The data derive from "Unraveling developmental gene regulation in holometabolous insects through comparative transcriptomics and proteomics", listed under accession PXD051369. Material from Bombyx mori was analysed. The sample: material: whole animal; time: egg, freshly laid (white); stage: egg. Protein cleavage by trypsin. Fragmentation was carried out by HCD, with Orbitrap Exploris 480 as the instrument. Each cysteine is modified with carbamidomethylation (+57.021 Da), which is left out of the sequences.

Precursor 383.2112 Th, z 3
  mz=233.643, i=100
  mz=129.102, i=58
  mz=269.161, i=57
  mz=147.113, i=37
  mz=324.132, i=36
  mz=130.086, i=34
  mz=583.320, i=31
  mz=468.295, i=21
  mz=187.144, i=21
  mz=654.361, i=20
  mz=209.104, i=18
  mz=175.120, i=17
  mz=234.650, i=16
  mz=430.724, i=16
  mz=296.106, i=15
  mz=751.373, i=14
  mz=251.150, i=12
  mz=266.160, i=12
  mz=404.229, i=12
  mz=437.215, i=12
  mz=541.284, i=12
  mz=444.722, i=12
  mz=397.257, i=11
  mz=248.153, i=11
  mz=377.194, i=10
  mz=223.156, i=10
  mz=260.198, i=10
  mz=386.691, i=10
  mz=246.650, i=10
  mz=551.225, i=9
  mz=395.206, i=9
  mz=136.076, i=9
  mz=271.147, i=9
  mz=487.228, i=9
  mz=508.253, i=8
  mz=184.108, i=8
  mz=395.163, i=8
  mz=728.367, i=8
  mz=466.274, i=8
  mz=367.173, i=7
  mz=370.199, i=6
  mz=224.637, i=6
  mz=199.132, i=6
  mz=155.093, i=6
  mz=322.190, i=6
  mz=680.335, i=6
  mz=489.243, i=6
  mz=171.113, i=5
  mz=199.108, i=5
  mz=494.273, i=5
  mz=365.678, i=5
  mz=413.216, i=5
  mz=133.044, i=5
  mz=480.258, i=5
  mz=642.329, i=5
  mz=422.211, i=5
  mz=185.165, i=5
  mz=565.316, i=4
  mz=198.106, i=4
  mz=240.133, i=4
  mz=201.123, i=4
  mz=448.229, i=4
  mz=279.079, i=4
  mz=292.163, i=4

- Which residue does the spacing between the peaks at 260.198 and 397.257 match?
  The gap comes to 137.059. The residue that fits is histidine (H), residue mass 137.059.

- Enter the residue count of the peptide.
  10 residues in total.

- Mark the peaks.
  y1 at 147.113 | y2 at 260.198 | y3 at 397.257 | y3^2 at 199.132 | y4 at 468.295 | y4^2 at 234.650 | y5 at 583.320 | y5^2 at 292.163 | y6 at 654.361 | b2 at 266.160 | b3 at 395.206 | b3^2 at 198.106 | b4 at 494.273 | b5 at 565.316 | b6 at 680.335 | b7 at 751.373 | b8^2 at 444.722 | y1-H2O at 129.102 | y1-NH3 at 130.086 | b2-H2O at 248.153 | b3-H2O at 377.194 | internal-AHI at 322.190 | internal-DAH at 324.132 | internal-DAHI at 437.215

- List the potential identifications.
  HKEVADAHIK
Certainty: confident, 99%

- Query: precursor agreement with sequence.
  With a calculated m/z of 383.2121, the error comes to -2.4 ppm.

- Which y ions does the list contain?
  y1, y2, y3, y4, y5 and y6.